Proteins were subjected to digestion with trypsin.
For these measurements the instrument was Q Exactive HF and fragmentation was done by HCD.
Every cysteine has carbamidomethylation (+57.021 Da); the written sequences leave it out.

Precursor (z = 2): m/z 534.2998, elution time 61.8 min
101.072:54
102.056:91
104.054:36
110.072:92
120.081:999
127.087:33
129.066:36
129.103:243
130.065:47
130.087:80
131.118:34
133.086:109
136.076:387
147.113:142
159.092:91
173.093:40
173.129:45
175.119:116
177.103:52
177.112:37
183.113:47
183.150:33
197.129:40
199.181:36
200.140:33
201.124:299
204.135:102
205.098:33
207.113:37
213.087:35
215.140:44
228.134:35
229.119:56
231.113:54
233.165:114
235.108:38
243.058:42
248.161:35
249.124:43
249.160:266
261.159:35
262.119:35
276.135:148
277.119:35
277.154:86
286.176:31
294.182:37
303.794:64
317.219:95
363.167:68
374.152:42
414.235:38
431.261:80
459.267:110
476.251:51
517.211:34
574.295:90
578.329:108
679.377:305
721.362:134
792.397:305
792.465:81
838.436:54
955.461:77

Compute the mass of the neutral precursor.
In daltons, 1066.585, from (m/z − 1.00728) × 2.

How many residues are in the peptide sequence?
The peptide is 10 residues long.

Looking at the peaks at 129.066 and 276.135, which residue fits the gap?
The separation is 147.069, consistent with phenylalanine (F) at residue mass 147.068.

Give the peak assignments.
147.113: y1 +K, 204.135: y2 +G, 317.219: y3 +L, 431.261: y4 +N, 578.329: y5 +F, 679.377: y6 +T, 792.465: y7 +L, 129.066: b2 +AG, 276.135: b3 +F, 129.103: y1-H2O, 130.087: y1-NH3, 414.235: y4-NH3, 101.072: a2, 363.167: int(TFN), 476.251: int(LTFN), 120.081: imm. F

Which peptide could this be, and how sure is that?
AGFLTFNLGK [0.99]

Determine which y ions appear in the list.
y1, y2, y3, y4, y5, y6 and y7.

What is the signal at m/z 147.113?
Peak m/z 147.113 -> y1: the last residue (K), charge 1+.

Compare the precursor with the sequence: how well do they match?
Compared with the calculated m/z (534.2978), the error amounts to +3.7 ppm.

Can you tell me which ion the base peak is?
The annotation at m/z 120.081 is imm. F, which stands for the immonium ion of phenylalanine.